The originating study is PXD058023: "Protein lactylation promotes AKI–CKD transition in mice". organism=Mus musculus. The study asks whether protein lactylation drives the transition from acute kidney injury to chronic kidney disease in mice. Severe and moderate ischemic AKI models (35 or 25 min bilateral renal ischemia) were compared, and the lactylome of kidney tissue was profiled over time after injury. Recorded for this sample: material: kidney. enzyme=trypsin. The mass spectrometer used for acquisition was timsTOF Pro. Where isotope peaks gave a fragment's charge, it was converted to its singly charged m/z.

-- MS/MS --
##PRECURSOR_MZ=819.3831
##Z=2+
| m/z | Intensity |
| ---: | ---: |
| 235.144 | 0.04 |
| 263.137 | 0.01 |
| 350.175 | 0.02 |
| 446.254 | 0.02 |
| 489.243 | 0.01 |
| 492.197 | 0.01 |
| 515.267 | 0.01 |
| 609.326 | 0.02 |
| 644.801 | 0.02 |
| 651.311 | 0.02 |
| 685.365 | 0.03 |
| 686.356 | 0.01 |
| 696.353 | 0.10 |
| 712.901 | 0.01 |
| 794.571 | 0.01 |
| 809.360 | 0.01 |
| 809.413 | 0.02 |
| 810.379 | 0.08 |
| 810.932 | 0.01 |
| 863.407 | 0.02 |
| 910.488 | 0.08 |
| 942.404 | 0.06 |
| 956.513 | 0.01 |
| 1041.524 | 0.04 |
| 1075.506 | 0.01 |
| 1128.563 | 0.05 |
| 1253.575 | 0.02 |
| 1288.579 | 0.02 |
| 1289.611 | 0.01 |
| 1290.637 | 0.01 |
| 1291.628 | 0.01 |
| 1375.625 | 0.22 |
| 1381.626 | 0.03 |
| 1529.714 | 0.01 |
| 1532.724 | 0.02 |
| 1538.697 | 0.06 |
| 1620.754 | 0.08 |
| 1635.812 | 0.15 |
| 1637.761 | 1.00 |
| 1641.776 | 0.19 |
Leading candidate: VYSC(cam)SMK(hib)SYALDK
Match probability: 90%
Elemental formula: C71H112N16O24S2 | Error: +2.4 ppm | Cleavages seen: 9 of 12 | Protein: Leucine-rich PPR motif-containing protein, mitochondrial (Lrpprc, Q6PB66) | Residues: 1318-1330 | Species: Mus musculus | Measured neutral mass: 1636.752 Da | Order taken from the database: A10-K13
Marked peaks:
235.144,a2
263.137,b2
350.175,b3
446.254,y4
492.197,b4-H2O
609.326,y5
644.801,y10++
696.353,y6
810.379,parent-H2O++
910.488,y7
942.404,b7
1041.524,y8
1128.563,y9
1288.579,y10
1375.625,y11
1538.697,y12
1637.761,parent